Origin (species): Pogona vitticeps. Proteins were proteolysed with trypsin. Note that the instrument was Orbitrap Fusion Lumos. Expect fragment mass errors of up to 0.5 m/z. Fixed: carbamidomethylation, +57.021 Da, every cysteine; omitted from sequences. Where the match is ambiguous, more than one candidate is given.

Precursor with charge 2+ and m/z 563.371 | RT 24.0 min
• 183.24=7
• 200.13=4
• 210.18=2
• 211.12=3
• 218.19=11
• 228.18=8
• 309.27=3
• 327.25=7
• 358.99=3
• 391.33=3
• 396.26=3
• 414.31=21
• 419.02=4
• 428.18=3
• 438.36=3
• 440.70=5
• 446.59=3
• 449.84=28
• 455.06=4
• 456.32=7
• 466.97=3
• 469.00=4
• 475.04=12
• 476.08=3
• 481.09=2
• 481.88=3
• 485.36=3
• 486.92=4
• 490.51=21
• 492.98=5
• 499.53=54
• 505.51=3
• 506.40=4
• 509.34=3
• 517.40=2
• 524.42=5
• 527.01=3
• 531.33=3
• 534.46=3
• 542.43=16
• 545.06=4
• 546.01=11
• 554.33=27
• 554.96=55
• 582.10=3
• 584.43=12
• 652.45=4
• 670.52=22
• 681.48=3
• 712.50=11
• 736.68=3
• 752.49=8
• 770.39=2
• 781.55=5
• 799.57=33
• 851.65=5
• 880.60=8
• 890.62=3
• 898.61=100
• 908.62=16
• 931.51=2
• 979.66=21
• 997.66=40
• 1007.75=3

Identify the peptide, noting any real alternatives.
1. KVVEKKPVAK, 99%

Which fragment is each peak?
b2-H2O 210.18, b2-NH3 211.12, y2 218.19, b2 228.18, b3-H2O 309.27, b3 327.25, y4-H2O 396.26, y4 414.31, b4-H2O 438.36, y8^2 449.84, b4 456.32, b9^2 or y9-H2O^2 490.51, y9^2 499.53, y5-H2O 524.42, y5 542.43, prec-H2O^2 554.33, b5 584.43, y6-H2O 652.45, y6 670.52, b6 712.50, y7 799.57, y8-H2O or a8 880.60, b8-H2O 890.62, y8 898.61, b8 908.62, b9 979.66, y9 997.66

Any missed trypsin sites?
Total missed: 2 (after K1 and K5).

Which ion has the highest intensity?
The peak at m/z 898.61 belongs to y8, i.e. the last 8 residues (VEKKPVAK), charge 1+.

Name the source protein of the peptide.
Histone H1.10 (H1-10, A0A6J0TZ25), residues 169 to 178.

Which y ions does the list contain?
y2, y4, y5, y6, y7, y8 and y9.